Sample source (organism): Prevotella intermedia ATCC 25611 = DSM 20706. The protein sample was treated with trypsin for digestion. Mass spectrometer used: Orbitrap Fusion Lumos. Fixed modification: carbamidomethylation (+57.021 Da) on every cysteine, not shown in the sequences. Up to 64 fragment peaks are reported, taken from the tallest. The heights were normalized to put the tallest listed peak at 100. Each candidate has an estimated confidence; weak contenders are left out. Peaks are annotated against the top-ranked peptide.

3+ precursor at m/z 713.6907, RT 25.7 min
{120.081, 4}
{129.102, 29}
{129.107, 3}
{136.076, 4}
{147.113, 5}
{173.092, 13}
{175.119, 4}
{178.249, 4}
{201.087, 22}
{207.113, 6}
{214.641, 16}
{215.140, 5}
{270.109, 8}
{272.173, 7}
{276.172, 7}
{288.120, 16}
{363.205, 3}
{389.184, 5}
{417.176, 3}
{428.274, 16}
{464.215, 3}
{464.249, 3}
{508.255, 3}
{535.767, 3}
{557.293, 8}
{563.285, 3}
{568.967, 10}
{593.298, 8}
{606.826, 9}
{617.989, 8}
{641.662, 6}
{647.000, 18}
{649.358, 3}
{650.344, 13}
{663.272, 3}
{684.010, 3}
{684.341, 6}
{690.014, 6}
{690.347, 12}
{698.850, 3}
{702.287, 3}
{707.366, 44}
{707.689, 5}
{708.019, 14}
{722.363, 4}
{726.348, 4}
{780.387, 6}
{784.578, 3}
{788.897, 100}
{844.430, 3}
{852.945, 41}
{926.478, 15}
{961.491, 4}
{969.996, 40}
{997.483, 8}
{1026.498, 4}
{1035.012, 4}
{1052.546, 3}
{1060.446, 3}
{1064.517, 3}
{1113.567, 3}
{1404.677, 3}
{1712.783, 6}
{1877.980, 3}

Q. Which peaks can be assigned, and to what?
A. Imm-F at 120.081, Imm-Y at 136.076, a2 at 173.092, y1 at 175.119, b2 at 201.087, y3²⁺ at 214.641, y3²⁺ 13C at 215.140, b3-H2O at 270.109, y2 at 272.173, internal FK at 276.172, b3 at 288.120, internal SFK at 363.205, b4-H2O at 417.176, y3 at 428.274, b8²⁺ at 464.215, y10²⁺ at 557.293, b5 at 563.285, y11²⁺ at 606.826, y16³⁺ at 617.989, y17³⁺ at 647.000, y12²⁺ at 650.344, y18³⁺ at 690.014, y18³⁺ 13C at 690.347, y13-NH3²⁺ at 698.850, y13²⁺ at 707.366, p-H2O³⁺ at 707.689, p-NH3³⁺ at 708.019, b6 at 726.348, y14-NH3²⁺ at 780.387, y14²⁺ at 788.897, y15-NH3²⁺ at 844.430, y15²⁺ at 852.945, y16²⁺ at 926.478, y17-NH3²⁺ at 961.491, y17²⁺ at 969.996, y9-NH3 at 997.483, b9 at 1026.498

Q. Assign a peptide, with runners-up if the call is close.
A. AESFKYNSVVSGAQQDRPR, 0.99